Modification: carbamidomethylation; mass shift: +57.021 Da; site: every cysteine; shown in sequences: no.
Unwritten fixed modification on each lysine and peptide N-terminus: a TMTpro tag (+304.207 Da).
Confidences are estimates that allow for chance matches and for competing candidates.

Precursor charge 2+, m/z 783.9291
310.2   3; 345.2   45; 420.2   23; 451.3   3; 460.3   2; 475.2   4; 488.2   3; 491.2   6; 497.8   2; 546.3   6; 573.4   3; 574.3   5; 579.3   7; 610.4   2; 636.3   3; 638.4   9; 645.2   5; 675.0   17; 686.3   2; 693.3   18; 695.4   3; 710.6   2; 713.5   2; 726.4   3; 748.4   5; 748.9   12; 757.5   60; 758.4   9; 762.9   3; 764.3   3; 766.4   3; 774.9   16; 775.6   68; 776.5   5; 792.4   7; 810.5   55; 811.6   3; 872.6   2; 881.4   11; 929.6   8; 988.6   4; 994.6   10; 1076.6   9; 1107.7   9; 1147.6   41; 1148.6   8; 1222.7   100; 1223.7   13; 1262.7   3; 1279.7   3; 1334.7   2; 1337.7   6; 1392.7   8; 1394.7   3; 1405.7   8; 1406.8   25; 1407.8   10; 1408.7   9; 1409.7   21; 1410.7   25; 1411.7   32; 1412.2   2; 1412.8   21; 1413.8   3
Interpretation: DAFGDALLDGLR
Estimated confidence: 0.99
Elemental formula: C63[13C]7H112N16[15N]2O22
Monoisotopic mass: 1565.8374 Da
Intensity explained: 57%
From protein: Fructokinase (KY5_1884, A0A291Q5M0)
Organism: Streptomyces formicae
Observed mass: 1565.844 Da
Peak labels:
y3: 345.2
b1: 420.2
y4: 460.3
b2: 491.2
y5: 573.4
y11²⁺: 574.3
a3: 610.4
b3: 638.4
b4: 695.4
y7: 757.5
y7 M+1: 758.4
precursor-H2O²⁺: 774.9
b5-H2O: 792.4
b5: 810.5
b5 M+1: 811.6
y8: 872.6
b6: 881.4
y9: 929.6
b7: 994.6
y10: 1076.6
b8: 1107.7
y11: 1147.6
y11 M+1: 1148.6
b9: 1222.7
b9 M+1: 1223.7
b10: 1279.7
b11: 1392.7

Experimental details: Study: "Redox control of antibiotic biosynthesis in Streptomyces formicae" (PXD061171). The sample under study is from Streptomyces formicae. Sample details: material: whole-cell biomass; medium: SFM agar; time: 5 days growth. The enzyme used for digestion was trypsin. Peptides were fragmented with CID and the spectra were recorded on Orbitrap Eclipse. Fragment m/z values are accurate only to about 0.5.